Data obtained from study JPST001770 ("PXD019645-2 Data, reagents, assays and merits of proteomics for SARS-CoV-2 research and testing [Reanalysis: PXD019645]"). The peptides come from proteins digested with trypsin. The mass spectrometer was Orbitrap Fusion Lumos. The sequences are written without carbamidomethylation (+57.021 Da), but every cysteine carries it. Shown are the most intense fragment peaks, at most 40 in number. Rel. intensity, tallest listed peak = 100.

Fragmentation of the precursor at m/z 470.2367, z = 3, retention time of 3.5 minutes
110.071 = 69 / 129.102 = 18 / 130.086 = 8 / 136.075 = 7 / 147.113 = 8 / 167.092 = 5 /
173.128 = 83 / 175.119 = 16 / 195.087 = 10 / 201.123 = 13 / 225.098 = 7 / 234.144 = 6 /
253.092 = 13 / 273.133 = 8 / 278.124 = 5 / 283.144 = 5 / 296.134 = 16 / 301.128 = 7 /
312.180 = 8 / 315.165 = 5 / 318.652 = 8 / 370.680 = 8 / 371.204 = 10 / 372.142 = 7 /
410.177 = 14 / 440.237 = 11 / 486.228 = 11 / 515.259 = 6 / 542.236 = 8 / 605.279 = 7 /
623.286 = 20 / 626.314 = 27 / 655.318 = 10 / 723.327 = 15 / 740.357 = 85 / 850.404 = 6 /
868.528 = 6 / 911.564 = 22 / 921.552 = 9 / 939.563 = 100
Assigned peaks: y(1)+ +K (147.11) | y(2)+ +S (234.14) | y(3)+ +H (371.20) | y(4)+ +D (486.23) | y(5)+ +H (623.29) | b(3)+ +TGH (296.13) | y(1)-H2O+ (129.10) | y(1)-NH3+ (130.09) | y(5)-H2O+ (605.28) | b(3)-H2O+ (278.12) | b(5)-H2O+ (542.24) | b(6)-H2O+ (655.32) | internal-HYTL (515.26) | H immonium (110.07) | Y immonium (136.08)
Sequence: TGHYTLIHDHSK (prob. 0.99)
Mods: none | Calculated monoisotopic mass: 1407.6895 Da | Precursor mass error: -0.9 ppm | Matched intensity: 29% | Bond coverage: 6 of 11 | Precursor neutral mass: 1407.688 Da | Order taken from the database: T1-H3, Y4-I7